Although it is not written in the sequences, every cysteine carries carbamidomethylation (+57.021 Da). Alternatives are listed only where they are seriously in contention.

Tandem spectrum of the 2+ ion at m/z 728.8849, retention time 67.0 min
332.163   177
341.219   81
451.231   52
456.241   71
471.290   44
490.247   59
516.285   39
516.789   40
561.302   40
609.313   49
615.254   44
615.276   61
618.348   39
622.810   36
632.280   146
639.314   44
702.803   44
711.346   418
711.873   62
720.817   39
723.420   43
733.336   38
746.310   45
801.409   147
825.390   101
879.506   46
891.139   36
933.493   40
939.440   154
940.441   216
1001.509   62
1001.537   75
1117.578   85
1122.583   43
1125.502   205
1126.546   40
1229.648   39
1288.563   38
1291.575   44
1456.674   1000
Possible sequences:
1. NLLDSIDQSNLPK [probable]
Mods: none | Molecular formula: C62H105N17O23 | Theoretical neutral mass: 1455.7569 Da | Precursor error: -1.1 ppm | Intensity explained: 11% | Measured neutral mass: 1455.755 Da | Residues the ladder does not order: N1-L2, S5-I6, D7-S9, N10-K13
Ions assigned: 801.409 is y7, 341.219 is b3, 1001.537 is y9, 456.241 is b4, 471.290 is y4, 1229.648 is y11

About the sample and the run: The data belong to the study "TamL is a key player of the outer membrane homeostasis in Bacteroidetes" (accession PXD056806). The sample under study is from Flavobacterium johnsoniae. The sample: medium: CYE medium. Digestion: trypsin. Tandem mass spectra were obtained on timsTOF Pro.